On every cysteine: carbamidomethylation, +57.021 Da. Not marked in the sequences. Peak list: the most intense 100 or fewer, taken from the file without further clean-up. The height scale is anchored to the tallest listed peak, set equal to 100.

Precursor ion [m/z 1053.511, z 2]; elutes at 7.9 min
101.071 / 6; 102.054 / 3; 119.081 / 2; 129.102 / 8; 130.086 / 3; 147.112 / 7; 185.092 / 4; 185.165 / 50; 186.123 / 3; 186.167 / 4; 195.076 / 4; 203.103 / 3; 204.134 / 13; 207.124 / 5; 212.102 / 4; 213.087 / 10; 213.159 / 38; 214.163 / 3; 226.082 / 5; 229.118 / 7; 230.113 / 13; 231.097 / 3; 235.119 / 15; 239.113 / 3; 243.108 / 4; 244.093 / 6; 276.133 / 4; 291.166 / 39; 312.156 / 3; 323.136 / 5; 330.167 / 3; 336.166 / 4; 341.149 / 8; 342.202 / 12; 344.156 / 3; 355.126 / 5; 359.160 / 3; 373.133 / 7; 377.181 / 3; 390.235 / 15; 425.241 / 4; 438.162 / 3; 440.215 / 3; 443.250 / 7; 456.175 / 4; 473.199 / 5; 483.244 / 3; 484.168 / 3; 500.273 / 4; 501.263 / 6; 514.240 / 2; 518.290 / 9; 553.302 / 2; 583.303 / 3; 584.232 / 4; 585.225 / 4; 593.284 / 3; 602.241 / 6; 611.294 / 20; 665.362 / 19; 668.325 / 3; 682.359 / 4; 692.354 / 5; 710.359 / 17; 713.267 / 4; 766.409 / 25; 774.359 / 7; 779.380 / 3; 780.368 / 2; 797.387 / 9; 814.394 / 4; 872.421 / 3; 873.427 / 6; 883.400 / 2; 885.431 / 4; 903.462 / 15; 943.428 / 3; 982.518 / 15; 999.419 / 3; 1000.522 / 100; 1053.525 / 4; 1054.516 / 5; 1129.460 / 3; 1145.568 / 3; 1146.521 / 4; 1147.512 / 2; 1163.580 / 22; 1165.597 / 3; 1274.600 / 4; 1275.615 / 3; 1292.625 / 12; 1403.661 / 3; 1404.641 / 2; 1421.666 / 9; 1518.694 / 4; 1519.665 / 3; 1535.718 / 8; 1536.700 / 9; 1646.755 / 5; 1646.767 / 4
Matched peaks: 147.112 (y1) | 204.134 (y2) | 291.166 (y3) | 390.235 (y4) | 518.290 (y5) | 665.362 (y6) | 766.409 (y7) | 903.462 (y8) | 1000.522 (y9) | 1163.580 (y10) | 1292.625 (y11) | 1421.666 (y12) | 1535.718 (y13) | 213.159 (b2) | 342.202 (b3) | 443.250 (b4) | 814.394 (b7) | 943.428 (b8) | 129.102 (y1-H2O) | 130.086 (y1-NH3) | 186.123 (y2-H2O) | 501.263 (y5-NH3) | 982.518 (y9-H2O) | 1145.568 (y10-H2O) | 1403.661 (y12-H2O) | 1404.641 (y12-NH3) | 1518.694 (y13-NH3) | 1646.755 (y14-NH3) | 425.241 (b4-H2O) | 553.302 (b5-H2O) | 668.325 (b6-NH3) | 185.165 (a2) | 203.103 (int. ET-CO) | 207.124 (int. PH-CO) | 212.102 (int. TQ-H2O) | 213.087 (int. ET-H2O) | 226.082 (int. NE-H2O) | 229.118 (int. VE) | 230.113 (int. TQ) | 231.097 (int. ET) | 235.119 (int. PH) | 239.113 (int. HT) | 243.108 (int. QN) | 244.093 (int. NE) | 276.133 (int. FQ) | 312.156 (int. VET-H2O) | 330.167 (int. VET) | 336.166 (int. PHT) | 344.156 (int. TQN) | 355.126 (int. NEE-H2O) | 373.133 (int. NEE) | 377.181 (int. TFQ) | 473.199 (int. ETQN) | 514.240 (int. HTFQ) | 611.294 (int. PHTFQ) | 710.359 (int. PHTFQV) | 101.071 (immonium Q) | 102.054 (immonium E) | 186.167 (a2 M+1) | 214.163 (b2 M+1)
Possible peptides:
  IVETQNEEYPHTFQVSGK (confidence 99%)
Mods: none
Molecular formula: C93H140N24O32
Measured neutral mass: 2105.007 Da
Order not shown by the fragments: I1-V2

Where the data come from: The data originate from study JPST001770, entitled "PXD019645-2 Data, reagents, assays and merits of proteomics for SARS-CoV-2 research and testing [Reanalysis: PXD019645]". The protein sample was treated with trypsin for digestion. Instrument of acquisition: Orbitrap Fusion Lumos.